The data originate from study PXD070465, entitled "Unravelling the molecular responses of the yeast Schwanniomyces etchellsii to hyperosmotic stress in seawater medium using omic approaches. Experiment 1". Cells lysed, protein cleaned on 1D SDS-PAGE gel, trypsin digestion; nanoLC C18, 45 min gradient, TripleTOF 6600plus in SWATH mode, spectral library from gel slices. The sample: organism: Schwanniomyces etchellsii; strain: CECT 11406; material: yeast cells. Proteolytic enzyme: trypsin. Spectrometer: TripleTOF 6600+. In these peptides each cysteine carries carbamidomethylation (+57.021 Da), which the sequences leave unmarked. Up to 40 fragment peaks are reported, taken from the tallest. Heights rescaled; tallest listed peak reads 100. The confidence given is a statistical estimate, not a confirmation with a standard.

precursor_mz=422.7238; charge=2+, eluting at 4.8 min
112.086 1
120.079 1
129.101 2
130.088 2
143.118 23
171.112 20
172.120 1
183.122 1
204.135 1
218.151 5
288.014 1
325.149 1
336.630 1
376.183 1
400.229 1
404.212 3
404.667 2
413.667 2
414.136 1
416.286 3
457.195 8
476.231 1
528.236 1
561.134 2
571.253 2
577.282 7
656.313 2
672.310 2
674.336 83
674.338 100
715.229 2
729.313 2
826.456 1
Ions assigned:
218.151,y2
476.231,y4
577.282,y5
674.336,y6
171.112,b2
129.101,y1-H2O
130.088,y1-NH3
143.118,a2
457.195,internal PTEE
Proposed peptide: AVPTEEAK
Match confidence: very strong, 98%
PTMs: none
Calculated mass: 843.4338 Da
Error: -0.9 ppm
Matched intensity: 52%
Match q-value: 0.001
Residues whose order the peaks leave open: A1-V2, A7-K8